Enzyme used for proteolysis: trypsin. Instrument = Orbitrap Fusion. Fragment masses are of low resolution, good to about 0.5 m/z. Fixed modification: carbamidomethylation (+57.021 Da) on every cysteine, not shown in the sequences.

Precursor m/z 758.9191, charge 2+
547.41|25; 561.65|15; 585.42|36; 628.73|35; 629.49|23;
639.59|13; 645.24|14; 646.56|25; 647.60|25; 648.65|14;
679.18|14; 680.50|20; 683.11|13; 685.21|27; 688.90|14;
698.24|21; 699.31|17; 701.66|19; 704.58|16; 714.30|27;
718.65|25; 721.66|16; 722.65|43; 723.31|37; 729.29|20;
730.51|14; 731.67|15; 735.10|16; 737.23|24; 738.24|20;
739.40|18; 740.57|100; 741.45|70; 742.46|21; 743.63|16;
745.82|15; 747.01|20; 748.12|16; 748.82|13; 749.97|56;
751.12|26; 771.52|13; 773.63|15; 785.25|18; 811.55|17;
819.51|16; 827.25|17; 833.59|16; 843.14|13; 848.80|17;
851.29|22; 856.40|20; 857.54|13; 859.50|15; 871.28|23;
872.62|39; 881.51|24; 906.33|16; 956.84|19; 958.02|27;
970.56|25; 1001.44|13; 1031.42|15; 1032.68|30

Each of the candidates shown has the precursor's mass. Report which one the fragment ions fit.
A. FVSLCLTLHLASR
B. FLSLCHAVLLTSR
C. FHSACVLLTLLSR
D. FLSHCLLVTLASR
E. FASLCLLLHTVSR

D (FLSHCLLVTLASR).

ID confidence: confident, 99%
Assigned peaks: precursor-H2O^2 (749.97) | y8 (872.62) | y10^2 (585.42) | y11^2 or b11^2 (628.73) | y9 (1032.68) | b8 (970.56) | y5 (547.41)